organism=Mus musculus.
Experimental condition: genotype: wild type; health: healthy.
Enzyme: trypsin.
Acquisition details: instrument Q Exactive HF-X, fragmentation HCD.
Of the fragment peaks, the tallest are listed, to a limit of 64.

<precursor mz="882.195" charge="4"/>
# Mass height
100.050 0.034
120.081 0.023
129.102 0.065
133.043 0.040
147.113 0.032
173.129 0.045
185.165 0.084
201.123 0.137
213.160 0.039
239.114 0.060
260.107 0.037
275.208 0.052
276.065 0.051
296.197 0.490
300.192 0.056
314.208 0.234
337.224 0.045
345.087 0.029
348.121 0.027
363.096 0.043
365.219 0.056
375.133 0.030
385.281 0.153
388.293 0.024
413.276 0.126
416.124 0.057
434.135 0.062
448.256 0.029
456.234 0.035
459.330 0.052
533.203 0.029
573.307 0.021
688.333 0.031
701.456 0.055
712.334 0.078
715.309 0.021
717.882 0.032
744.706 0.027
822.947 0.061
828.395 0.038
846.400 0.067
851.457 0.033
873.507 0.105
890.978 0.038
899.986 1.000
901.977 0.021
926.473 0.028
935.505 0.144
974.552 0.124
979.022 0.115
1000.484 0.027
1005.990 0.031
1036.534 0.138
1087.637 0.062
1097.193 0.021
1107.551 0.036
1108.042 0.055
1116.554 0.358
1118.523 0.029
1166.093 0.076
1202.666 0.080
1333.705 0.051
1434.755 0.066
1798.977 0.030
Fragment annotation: y1 at 147.113; y16^2 at 1005.990; b2 at 239.114; b8^2 at 456.234; y1-H2O at 129.102; imm F at 120.081; imm C(cam) at 133.043
Candidate sequences: {"THPVHPELVSGTFLC[+57.0215]LDC[+57.0215]QTVIKDVEQQFK": 0.60}
Measured neutral mass: 3524.751 Da
Likely interfering peptide: LSLVC[+57.0215]DSAPGPITMDLTGDLEALKK, 3+, precursor 882.13. Ions: b2 at 201.123; y2 at 275.208; b3 at 314.208; y3 at 388.293; b4 at 413.276; y4 at 459.330; b5 at 573.307; b6 at 688.333; y6 at 701.456; b8 at 846.400; y8 at 873.507; y9 at 974.552; y10 at 1087.637; y11 at 1202.666; y12 at 1333.705; y13 at 1434.755